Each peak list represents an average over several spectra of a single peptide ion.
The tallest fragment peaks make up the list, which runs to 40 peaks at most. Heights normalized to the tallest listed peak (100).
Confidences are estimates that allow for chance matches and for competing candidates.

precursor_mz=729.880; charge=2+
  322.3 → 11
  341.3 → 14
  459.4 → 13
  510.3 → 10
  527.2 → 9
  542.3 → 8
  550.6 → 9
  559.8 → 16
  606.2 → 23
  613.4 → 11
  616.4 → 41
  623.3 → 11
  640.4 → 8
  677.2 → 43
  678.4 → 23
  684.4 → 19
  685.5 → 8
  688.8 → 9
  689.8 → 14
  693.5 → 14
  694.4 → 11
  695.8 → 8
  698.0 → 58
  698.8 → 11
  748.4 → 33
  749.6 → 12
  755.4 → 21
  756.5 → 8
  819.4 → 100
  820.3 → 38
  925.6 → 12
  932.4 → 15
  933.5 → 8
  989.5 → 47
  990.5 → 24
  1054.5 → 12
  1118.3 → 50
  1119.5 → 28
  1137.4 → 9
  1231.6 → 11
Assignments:
y2 322.3
b3 341.3
y3 459.4
b5-NH3 510.3
b5 527.2
y10++ 559.8
y4 606.2
y11++ 616.4
b6-NH3 623.3
b6 640.4
y5 677.2
b7-H2O 693.5
y6 748.4
y6 iso1 749.6
y7 819.4
y7 iso1 820.3
y8 932.4
y8 iso1 933.5
y9 989.5
y9 iso1 990.5
y10 1118.3
b11 1137.4
y11 1231.6
Call: NLIEGIAAAM[Oxidation]HFR
Assignment confidence: 99%
Modifications: oxidation on M10; Chemical formula: C64H103N19O18S; Taxon: Escherichia coli

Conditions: The sample was sourced from Escherichia coli. Peptide fragmentation: CID. Fragment masses are of low resolution, good to about 0.5 m/z.